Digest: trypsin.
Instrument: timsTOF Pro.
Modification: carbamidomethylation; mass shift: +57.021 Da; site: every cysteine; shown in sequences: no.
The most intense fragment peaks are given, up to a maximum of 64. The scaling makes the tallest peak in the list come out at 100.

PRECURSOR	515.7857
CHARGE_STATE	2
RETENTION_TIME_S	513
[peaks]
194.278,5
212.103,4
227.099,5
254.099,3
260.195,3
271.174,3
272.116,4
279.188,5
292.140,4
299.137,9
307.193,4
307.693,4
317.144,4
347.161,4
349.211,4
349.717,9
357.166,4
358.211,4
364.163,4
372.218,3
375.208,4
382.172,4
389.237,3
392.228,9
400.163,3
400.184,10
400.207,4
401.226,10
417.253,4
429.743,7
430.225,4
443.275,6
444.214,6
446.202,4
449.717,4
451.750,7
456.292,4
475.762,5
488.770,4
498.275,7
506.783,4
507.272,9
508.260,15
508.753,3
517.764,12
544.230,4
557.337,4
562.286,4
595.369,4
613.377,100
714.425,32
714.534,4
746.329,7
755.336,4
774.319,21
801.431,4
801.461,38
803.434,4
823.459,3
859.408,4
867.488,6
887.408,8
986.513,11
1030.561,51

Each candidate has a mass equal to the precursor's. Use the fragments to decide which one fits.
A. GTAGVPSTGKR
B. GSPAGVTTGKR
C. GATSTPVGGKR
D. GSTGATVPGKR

Selected: C, GATSTPVGGKR.

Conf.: 0.99
Identified fragments:
212.103 → b3-H2O
299.137 → b4-H2O
307.193 → y6^2
317.144 → b4
392.228 → y8-H2O^2
400.184 → b5-H2O
401.226 → y8^2
417.253 → y4
451.750 → y9^2
506.783 → precursor-H2O^2
507.272 → precursor-NH3^2
613.377 → y6
714.425 → y7
801.461 → y8
1030.561 → precursor